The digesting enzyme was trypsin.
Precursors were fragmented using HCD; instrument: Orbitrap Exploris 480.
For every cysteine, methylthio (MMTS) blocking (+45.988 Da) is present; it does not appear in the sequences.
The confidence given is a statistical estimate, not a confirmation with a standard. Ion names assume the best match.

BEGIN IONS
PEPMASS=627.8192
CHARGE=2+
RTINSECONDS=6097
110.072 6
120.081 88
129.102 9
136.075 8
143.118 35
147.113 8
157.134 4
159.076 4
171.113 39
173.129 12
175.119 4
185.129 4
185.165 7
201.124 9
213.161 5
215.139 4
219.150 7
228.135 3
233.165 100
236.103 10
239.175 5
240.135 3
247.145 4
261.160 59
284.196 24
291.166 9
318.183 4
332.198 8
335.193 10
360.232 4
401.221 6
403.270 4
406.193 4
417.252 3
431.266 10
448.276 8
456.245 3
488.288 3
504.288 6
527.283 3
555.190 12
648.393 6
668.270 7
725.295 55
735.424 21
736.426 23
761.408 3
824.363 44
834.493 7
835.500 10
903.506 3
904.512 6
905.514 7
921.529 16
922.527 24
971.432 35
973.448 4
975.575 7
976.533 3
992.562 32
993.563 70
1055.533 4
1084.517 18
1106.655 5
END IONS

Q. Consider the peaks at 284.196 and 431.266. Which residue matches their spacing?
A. Peak-to-peak difference 147.070; matches phenylalanine (F), residue mass 147.068.

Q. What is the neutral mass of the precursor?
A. The m/z less the proton mass (1.00728), all multiplied by 2, is 1253.624 Da.

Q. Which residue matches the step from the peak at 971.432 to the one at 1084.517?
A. Observed 113.085, residue mass 113.084, matched to leucine or isoleucine (L/I).

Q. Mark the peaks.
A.
- 147.113: y1 +K
- 291.166: y3 +SG
- 406.193: y4 +D
- 555.190: y5 +C
- 668.270: y6 +L
- 725.295: y7 +G
- 824.363: y8 +V
- 971.432: y9 +F
- 1084.517: y10 +L
- 171.113: b2 +AV
- 284.196: b3 +L
- 431.266: b4 +F
- 129.102: y1-H2O
- 143.118: a2
- 403.270: a4
- 185.165: int. VL-CO
- 213.161: int. VL
- 219.150: int. FV-CO
- 247.145: int. FV
- 417.252: int. LFVG
- 120.081: Imm-F

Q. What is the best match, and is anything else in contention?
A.
- AVLFVGLCDSGK, probability 99%
Probable co-eluting peptide: FLASVSTVLTSK/2 at m/z 626.86, with b2 261.160, b3 332.198, y3 335.193, y4 448.276, y6 648.393, y7 735.424, y8 834.493, y9 921.529, y10 992.562